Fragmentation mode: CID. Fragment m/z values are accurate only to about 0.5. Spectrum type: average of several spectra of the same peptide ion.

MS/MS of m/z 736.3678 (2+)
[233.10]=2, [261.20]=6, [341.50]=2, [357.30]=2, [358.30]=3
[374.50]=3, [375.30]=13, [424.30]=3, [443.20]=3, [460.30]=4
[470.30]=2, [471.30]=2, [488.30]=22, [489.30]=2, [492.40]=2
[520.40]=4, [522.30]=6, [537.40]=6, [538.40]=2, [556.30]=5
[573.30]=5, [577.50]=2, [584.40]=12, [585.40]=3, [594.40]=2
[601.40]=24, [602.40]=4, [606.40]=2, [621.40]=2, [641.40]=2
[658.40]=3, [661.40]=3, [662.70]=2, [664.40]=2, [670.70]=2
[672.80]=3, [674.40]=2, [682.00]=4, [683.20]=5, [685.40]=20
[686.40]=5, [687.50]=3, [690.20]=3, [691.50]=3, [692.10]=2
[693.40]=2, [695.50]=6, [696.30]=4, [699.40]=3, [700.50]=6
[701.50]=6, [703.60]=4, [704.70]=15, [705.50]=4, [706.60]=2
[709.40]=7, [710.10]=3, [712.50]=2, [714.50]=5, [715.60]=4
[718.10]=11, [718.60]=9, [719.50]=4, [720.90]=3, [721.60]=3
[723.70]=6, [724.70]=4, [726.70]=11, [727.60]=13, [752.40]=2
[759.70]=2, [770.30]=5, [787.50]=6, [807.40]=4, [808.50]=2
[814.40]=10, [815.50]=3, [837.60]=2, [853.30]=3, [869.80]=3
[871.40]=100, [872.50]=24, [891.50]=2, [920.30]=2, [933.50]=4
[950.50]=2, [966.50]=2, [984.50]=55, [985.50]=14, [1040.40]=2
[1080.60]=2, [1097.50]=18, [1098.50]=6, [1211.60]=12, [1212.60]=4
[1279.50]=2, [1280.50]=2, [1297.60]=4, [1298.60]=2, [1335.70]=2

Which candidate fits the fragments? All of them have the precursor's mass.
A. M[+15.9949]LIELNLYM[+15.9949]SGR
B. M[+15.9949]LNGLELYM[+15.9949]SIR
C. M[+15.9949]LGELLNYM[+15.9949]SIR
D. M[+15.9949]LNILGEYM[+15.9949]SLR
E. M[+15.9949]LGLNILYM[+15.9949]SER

Candidate D, M[+15.9949]LNILGEYM[+15.9949]SLR. The number of matched b and y ions is 7 for A, 14 for B, 12 for C, 18 for D and 10 for E.

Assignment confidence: 99%
Explained peaks: y(7) at 871.40 | y(8) at 984.50 | b(5) at 601.40 | y(7) isotope at 872.50 | b(4) at 488.30 | y(5) at 685.40 | b(9) or y(9) at 1097.50 | y(8) isotope at 985.50 | y(3) at 375.30 | prec-H2O 2+ at 727.60 | y(10) at 1211.60 | b(5)-NH3 at 584.40 | y(6) at 814.40 | b(2) at 261.20 | y(4) at 522.30 | b(7) at 787.50 | y(5) isotope at 686.40 | a(5) at 573.30 | b(5) isotope at 602.40 | b(11) at 1297.60 | y(10) isotope at 1212.60 | a(4) at 460.30 | b(8)-NH3 at 933.50 | b(6) at 658.40 | b(5)-NH3 isotope at 585.40 | y(6) isotope at 815.50 | b(6)-NH3 at 641.40 | a(2) at 233.10 | b(4) isotope at 489.30 | b(4)-NH3 at 471.30 | b(4)-H2O at 470.30 | b(8) at 950.50 | b(11) isotope at 1298.60 | y(8)-H2O at 966.50